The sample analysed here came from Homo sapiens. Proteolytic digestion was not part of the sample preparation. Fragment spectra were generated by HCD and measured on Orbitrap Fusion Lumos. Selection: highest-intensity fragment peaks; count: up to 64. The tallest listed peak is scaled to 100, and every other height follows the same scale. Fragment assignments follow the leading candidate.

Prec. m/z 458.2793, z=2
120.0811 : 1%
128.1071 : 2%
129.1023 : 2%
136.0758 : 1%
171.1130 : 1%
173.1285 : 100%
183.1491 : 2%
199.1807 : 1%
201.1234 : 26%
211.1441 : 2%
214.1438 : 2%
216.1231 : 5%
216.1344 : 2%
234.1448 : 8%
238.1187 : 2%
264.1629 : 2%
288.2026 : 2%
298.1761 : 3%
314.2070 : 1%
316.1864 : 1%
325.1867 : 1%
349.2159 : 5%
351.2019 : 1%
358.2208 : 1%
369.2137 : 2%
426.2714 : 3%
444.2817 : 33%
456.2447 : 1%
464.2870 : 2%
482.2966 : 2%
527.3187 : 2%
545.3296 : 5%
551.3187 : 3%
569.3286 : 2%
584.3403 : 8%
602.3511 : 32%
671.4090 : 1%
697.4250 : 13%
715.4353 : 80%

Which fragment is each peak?
y1-H2O	129.1023
internal LG	171.1130
a2	173.1285
internal PL-CO	183.1491
b2	201.1234
internal PL	211.1441
y2-H2O	216.1344
y2	234.1448
y5-H2O^2	264.1629
internal PLS	298.1761
b3	314.2070
y7-H2O^2	349.2159
y7^2	358.2208
internal LGTP	369.2137
y4-H2O	426.2714
y4	444.2817
y5-H2O	527.3187
y5	545.3296
b6-H2O	551.3187
b6	569.3286
y6-H2O	584.3403
y6	602.3511
y7-H2O	697.4250
y7	715.4353

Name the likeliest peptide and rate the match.
SILGTPLSK
Probability correct: 99%

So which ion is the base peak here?
mz=173.1285; ion=a2; description=the first 2 residues (SI), charge 1+, minus CO

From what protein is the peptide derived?
Myotubularin-related protein 10 (MTMR10, Q9NXD2), residues 751 to 759.

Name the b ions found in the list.
b2, b3 and b6.